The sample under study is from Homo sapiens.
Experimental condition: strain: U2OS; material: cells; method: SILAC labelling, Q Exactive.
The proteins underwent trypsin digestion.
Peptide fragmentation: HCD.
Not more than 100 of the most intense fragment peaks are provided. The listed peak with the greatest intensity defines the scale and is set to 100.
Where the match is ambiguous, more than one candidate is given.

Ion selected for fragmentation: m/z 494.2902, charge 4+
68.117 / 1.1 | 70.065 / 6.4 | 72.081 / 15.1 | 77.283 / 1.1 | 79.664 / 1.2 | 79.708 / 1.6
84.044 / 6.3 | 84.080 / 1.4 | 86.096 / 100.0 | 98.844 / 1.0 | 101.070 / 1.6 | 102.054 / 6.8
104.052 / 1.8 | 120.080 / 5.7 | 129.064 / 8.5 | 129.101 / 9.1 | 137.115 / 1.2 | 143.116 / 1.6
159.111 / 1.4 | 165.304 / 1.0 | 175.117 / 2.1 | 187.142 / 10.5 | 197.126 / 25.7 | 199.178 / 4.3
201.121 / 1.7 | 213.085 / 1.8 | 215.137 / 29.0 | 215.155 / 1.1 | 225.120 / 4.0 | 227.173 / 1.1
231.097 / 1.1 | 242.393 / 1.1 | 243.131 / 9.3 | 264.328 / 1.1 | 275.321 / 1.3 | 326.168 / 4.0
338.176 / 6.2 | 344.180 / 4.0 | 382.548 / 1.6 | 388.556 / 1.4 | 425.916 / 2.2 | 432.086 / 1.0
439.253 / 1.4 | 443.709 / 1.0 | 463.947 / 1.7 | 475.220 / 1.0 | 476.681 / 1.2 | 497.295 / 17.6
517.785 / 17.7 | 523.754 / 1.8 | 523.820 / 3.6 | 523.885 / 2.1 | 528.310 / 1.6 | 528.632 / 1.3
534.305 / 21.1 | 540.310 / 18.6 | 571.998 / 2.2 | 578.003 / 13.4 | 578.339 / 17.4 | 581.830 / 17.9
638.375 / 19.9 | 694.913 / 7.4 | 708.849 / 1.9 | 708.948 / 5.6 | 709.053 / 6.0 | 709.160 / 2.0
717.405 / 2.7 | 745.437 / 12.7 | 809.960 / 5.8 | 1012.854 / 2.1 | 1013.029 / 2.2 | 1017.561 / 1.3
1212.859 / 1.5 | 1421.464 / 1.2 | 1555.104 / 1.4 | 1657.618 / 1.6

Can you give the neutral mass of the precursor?
First m/z − 1.00728, then × 4: 1973.132 Da.

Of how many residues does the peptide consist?
The peptide is 16 residues long.

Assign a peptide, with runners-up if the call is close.
EILETLIKGLQRLEYR (prob. 99%)

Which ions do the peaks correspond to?
175.12 → y1+ +R
338.18 → y2+ +Y
517.79 → y8++
581.83 → y9++ +K
638.38 → y10++ +I
425.92 → y10+++
694.91 → y11++ +L
745.44 → y12++ +T
497.30 → y12+++
809.96 → y13++ +E
540.31 → y13+++
578.00 → y14+++ +L
243.13 → b2+ +EI
225.12 → b2-H2O+
102.05 → a1+
215.14 → a2+
199.18 → internal IL-CO
213.09 → internal ET-H2O
227.17 → internal IL
231.10 → internal ET
326.17 → internal LET-H2O
344.18 → internal LET
84.04 → immonium E-H2O
84.08 → immonium K-NH3
86.10 → immonium L/I
101.07 → immonium Q
578.34 → y14+++ 13C

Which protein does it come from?
Glutamine--fructose-6-phosphate aminotransferase [isomerizing] 1 (GFPT1, Q06210), residues 18 to 33.

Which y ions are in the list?
y1, y2, y8, y9, y10, y11, y12, y13 and y14.

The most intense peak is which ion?
The signal at m/z 86.096 is annotated immonium L/I: the immonium ion of leucine or isoleucine.

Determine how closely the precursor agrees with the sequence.
With a calculated m/z of 494.2900, the error comes to +0.4 ppm.